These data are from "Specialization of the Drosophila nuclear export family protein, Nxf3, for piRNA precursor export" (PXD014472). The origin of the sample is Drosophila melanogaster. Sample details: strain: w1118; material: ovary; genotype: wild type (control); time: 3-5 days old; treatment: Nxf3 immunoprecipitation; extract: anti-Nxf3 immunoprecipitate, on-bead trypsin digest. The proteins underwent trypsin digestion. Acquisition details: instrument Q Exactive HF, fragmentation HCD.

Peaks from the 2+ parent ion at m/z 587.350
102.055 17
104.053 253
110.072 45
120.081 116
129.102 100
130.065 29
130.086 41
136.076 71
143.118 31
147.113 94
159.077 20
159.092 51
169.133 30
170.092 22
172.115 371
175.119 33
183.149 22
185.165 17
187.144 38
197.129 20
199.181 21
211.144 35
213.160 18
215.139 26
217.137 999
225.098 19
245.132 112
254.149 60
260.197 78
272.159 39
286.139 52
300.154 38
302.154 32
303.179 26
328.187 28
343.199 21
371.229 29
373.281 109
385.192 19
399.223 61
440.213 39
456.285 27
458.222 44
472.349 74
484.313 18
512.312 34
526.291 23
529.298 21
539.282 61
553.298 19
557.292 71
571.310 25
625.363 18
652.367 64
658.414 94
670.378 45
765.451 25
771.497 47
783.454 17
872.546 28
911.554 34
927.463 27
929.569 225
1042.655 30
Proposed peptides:
#1 MIGTLADVLLK (secure, 99%)
PTMs: none | Theoretical neutral mass: 1172.6839 Da | Matched intensity: 65%
Fragment ions: 104.053: M immonium, 129.102: y1-H2O, 130.086: y1-NH3, 147.113: y1, 159.077: int GT, 185.165: int VL-CO, 187.144: int TL-CO, 197.129: int TL-H2O, 213.160: int VL, 215.139: int TL, 217.137: a2, 245.132: b2, 254.149: int IGT-H2O, 260.197: y2, 272.159: int IGT, 286.139: int ADV, 300.154: int LAD, 302.154: b3, 328.187: int DVL, 343.199: int GTLA, 373.281: y3, 385.192: b4-H2O, 399.223: int LADV, 456.285: y9-H2O^2+, 472.349: y4, 658.414: y6, 771.497: y7, 872.546: y8, 911.554: y9-H2O, 929.569: y9, 1042.655: y10